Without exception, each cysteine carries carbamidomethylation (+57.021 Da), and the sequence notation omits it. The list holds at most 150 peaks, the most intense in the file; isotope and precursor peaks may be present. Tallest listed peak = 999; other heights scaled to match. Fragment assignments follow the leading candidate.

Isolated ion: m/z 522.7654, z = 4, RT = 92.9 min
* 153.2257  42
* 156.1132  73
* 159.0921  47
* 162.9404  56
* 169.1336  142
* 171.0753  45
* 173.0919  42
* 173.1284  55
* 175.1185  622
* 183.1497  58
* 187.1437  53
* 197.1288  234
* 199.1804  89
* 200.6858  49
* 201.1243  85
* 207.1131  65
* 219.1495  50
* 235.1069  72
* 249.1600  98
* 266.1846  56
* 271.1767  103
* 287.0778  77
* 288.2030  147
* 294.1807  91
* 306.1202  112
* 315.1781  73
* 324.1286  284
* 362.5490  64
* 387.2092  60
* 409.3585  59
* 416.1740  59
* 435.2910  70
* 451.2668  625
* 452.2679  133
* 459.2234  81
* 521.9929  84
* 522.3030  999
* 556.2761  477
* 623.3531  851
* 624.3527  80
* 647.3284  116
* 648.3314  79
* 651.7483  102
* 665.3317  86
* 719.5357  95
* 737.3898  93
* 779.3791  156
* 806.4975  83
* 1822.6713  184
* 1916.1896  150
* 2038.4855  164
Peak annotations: {"175.12": "y1", "288.20": "y2", "451.27": "y3", "623.35": "y5", "324.13": "b3", "665.33": "b7", "779.38": "b8", "271.18": "y2-NH3", "306.12": "b3-H2O", "647.33": "b7-H2O", "169.13": "int PV-CO", "173.09": "int TA", "197.13": "int PV", "207.11": "int AY-CO", "235.11": "int AY", "294.18": "int PPV", "459.22": "int PVFD", "556.28": "int PPVFD", "452.27": "y3 isotope", "624.35": "y5 isotope", "648.33": "b7-H2O isotope"}
Peptide call: DAHGGKVNPPVFDMTAYLR (fairly confident)
PTMs: none
Molecular formula: C93H142N26O27S
Intensity explained: 58%
Precursor neutral mass: 2087.032 Da
Stretches of unproven order: D1-H3, G4-V7, P9-M14, T15-A16

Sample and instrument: Proteolysis: trypsin. For these measurements the instrument was Q Exactive.